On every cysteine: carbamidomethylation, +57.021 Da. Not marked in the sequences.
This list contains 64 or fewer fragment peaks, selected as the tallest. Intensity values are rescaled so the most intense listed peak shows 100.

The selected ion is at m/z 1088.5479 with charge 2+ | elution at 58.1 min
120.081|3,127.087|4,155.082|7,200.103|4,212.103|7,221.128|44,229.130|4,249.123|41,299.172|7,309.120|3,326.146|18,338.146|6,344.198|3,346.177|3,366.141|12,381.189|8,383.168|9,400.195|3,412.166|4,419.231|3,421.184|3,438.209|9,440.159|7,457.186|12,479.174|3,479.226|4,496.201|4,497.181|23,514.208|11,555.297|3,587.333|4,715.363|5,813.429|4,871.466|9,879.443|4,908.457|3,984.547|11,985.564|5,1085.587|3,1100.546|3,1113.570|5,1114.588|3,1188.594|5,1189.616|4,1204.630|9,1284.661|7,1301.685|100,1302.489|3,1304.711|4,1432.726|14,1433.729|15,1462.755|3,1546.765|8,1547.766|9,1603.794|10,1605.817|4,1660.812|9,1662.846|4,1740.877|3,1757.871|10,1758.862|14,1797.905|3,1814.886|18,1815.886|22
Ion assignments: 120.081 imm. F, 127.087 internal GP-CO, 155.082 internal GP, 200.103 internal AQ, 212.103 internal GPG, 221.128 a2, 249.123 b2, 299.172 y3-H2O, 326.146 internal PGGN, 344.198 b3-H2O, 419.231 b4, 457.186 internal PGGNM, 555.297 b6-H2O, 587.333 internal PGYLR, 715.363 y7, 871.466 y8, 879.443 y17^2, 984.547 y9, 1204.630 y11, 1284.661 y12-NH3, 1301.685 y12, 1432.726 y13, 1433.729 y13 isotope, 1546.765 y14, 1547.766 y14 isotope, 1603.794 y15, 1660.812 y16, 1757.871 y17, 1758.862 y17 isotope, 1814.886 y18, 1815.886 y18 isotope
Best candidate: TFIGPGGNMPGYLRPETAQGI
Match confidence: firm
Alternatives: n/a
Modifications: none
Chemical formula: C97H150N26O29S
Calculated monoisotopic mass: 2175.0783 Da
Mass error: +1.4 ppm
Bond coverage: 12 of 20
Protein's organism: Homo sapiens

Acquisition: Sample from Homo sapiens. The sample: clinical group: histologically normal; time: adult; material: monocytes; extract: basic reversed-phase peptide fractionation; method: basic reversed-phase fractionation, LTQ Orbitrap Elite; fraction: 20. The spectra were recorded with HCD fragmentation.